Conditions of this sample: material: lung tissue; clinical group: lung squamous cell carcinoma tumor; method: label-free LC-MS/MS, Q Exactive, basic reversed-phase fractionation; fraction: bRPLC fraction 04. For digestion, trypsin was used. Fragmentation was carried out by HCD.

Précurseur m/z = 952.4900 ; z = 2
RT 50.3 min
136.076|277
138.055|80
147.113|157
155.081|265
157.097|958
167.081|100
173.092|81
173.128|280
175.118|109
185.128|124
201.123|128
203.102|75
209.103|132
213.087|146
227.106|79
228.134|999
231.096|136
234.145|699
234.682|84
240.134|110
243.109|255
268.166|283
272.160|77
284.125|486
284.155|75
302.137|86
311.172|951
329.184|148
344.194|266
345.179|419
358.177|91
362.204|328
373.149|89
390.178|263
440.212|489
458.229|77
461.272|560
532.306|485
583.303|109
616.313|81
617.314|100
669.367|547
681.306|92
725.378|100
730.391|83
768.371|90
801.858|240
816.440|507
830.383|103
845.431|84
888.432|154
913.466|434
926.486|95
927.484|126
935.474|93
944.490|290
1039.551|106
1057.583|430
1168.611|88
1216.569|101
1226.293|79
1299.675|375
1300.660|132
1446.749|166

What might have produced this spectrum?
(carb)-IATEFNQLQFHAVQSK
Estimated confidence: 99%
Next best: n/a

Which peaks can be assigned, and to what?
147.11 -> y1 | 155.08 -> int. AT-H2O | 157.10 -> b1 | 173.09 -> int. AT | 203.10 -> int. TE-CO | 209.10 -> int. HA | 213.09 -> int. TE-H2O | 228.13 -> b2 | 231.10 -> int. TE | 234.15 -> y2 | 243.11 -> int. NQ | 284.13 -> int. ATE-H2O | 302.14 -> int. ATE | 311.17 -> b3-H2O | 329.18 -> b3 | 344.19 -> y3-H2O | 345.18 -> y3-NH3 | 362.20 -> y3 | 390.18 -> int. FNQ | 440.21 -> b4-H2O | 458.23 -> b4 | 461.27 -> y4 | 532.31 -> y5 | 669.37 -> y6 | 816.44 -> y7 | 830.38 -> b7-NH3 | 926.49 -> y8-H2O | 927.48 -> y8-NH3 | 944.49 -> y8 | 1039.55 -> y9-H2O | 1057.58 -> y9 | 1168.61 -> y10-NH3 | 1299.68 -> y11 | 1446.75 -> y12

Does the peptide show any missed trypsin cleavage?
No missed sites.

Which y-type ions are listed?
y1, y2, y3, y4, y5, y6, y7, y8, y9, y11 and y12.